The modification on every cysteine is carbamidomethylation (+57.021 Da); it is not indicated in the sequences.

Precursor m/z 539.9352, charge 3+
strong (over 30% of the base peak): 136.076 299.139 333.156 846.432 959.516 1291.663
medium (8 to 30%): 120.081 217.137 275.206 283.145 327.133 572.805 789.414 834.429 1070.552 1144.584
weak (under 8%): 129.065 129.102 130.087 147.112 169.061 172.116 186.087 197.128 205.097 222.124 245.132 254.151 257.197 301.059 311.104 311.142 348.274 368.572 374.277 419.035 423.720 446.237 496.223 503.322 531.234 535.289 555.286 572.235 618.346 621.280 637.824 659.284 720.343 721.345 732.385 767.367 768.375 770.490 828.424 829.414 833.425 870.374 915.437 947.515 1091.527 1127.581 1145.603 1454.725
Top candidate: YYFGQIGGNDEVKK
Confidence: 99%
Modifications: none
Elemental formula: C74H108N18O23
Theoretical neutral mass: 1616.7835 Da
Precursor mass error: +0.2 ppm
Intensity explained: 81%
Source protein: Uncharacterized protein LOC113493124 (LOC113493124, A0A7E5VEQ8)
Taxon: Trichoplusia ni
Precursor neutral mass: 1616.784 Da
Peaks accounted for:
- 120.081: imm. F
- 129.102: y1-H2O
- 130.087: y1-NH3
- 136.076: imm. Y
- 147.112: y1
- 186.087: internal-GQ
- 205.097: internal-FG
- 257.197: y2-H2O
- 275.206: y2
- 283.145: internal-YF-CO
- 299.139: a2
- 311.142: internal-YF
- 327.133: b2
- 333.156: internal-FGQ
- 374.277: y3
- 423.720: y8++
- 446.237: internal-FGQI
- 496.223: internal-YFGQ
- 503.322: y4
- 531.234: b4
- 535.289: y10-H2O++
- 572.805: y11++
- 618.346: y5
- 637.824: y12-NH3++
- 659.284: b5
- 732.385: y6
- 789.414: y7
- 828.424: y8-H2O
- 829.414: y8-NH3
- 846.432: y8
- 959.516: y9
- 1070.552: y10-NH3
- 1127.581: y11-NH3
- 1144.584: y11
- 1291.663: y12
- 1454.725: y13

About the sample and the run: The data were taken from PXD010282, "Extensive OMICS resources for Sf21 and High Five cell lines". Species in the dataset: Spodoptera frugiperda and Trichoplusia ni. Conditions of this sample: strain: High Five; material: cells; extract: tryptic peptides, high pH reversed-phase prefractionated; method: MaxQuant Andromeda peak list, HCD FTMS. Peptides were produced with trypsin as the protease. The software merged each recognised isotope cluster into one peak at charge 1.